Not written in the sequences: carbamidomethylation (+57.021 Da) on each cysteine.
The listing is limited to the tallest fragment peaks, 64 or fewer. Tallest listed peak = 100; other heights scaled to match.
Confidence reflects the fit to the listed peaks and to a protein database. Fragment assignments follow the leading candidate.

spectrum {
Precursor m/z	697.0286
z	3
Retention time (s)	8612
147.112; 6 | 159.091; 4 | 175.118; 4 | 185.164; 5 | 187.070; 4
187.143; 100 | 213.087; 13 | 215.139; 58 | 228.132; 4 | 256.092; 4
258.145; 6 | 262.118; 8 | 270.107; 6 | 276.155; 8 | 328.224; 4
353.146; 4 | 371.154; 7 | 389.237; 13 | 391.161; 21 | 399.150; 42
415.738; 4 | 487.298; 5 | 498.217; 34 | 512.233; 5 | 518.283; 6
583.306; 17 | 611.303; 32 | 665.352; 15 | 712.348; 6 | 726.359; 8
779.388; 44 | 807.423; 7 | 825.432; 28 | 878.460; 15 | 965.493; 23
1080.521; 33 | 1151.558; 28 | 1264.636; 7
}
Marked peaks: 147.112 -> y1, 187.070 -> int(GE), 187.143 -> a2, 213.087 -> int(PD), 215.139 -> b2, 258.145 -> y2-H2O, 262.118 -> int(NF), 270.107 -> int(PDG), 276.155 -> y2, 328.224 -> b3, 389.237 -> y3, 391.161 -> int(NFE), 399.150 -> int(PDGE), 498.217 -> int(PDGEV), 518.283 -> y4, 611.303 -> int(PDGEVI), 665.352 -> y5, 726.359 -> b7, 779.388 -> y6, 807.423 -> b8-H2O, 825.432 -> b8, 878.460 -> y7, 965.493 -> y8, 1080.521 -> y9, 1151.558 -> y10, 1264.636 -> y11
Plausible peptides:
- TILPDGEVIADSVNFEIEK, 99%
Modified residues: none
Molecular formula: C93H149N21O33
Theoretical neutral mass: 2088.0627 Da
Cleavages seen: 14 of 18
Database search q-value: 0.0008
Stretches of unproven order: T1-I2, P4-E7

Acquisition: Peptides were produced with trypsin as the protease. Instrument for these spectra: Q Exactive Plus.